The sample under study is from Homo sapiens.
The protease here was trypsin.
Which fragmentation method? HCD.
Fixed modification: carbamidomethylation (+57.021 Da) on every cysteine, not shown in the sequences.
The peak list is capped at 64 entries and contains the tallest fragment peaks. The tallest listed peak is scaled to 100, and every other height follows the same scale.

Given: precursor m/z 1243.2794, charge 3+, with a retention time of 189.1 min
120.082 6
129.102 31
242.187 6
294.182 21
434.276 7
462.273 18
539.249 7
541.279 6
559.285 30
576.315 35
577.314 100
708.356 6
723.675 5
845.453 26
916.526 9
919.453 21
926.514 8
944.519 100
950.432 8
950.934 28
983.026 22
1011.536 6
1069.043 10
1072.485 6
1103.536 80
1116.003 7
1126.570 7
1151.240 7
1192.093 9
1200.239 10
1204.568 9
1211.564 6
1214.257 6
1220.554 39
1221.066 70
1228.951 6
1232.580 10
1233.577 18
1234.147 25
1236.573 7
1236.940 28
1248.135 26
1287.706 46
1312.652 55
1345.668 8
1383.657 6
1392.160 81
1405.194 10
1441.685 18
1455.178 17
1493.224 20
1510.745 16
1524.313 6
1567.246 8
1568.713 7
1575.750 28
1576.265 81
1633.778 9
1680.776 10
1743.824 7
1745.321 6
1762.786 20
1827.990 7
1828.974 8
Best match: KIGYNPATVPFVPISGWHGDNMLEPSPNMPWFK at M+1 (confidence 90%)
Explained intensity: 83%
Bond coverage: 17 of 32
Protein's organism: Homo sapiens
Peaks accounted for: 294.182 = y2 +FK | 577.314 = y4 +PW | 708.356 = y5 +M | 919.453 = y7 +PN | 1103.536 = y9 +PS | 1232.580 = y10 +E | 1345.668 = y11 +L | 1762.786 = y15 | 950.432 = y16^2 +H | 1220.554 = y21^2 | 1392.160 = y24^2 +PFV | 1441.685 = y25^2 +V | 1576.265 = y28^2 +PAT | 242.187 = b2 +KI | 462.273 = b4 +GY | 576.315 = b5 +N | 845.453 = b8 +PAT | 944.519 = b9 +V | 1287.706 = b12 +PFV | 1827.990 = b17 | 983.026 = b18^2 +H | 1011.536 = b19^2 +G | 1069.043 = b20^2 +D | 1248.135 = b23^2 +NML | 1312.652 = b24^2 +E | 1575.750 = b29^2 | 129.102 = y1-H2O | 1211.564 = y21-H2O^2 | 1383.657 = y24-NH3^2 | 559.285 = b5-NH3 | 926.514 = b9-H2O | 1567.246 = b29-NH3^2 | 434.276 = a4 | 916.526 = a9 | 1236.940 = parent-H2O^3 | 541.279 = internal-PISGW | 120.082 = Imm-F | 950.934 = y16^2 M+1 | 1221.066 = y21^2 M+1 | 1233.577 = y10 M+1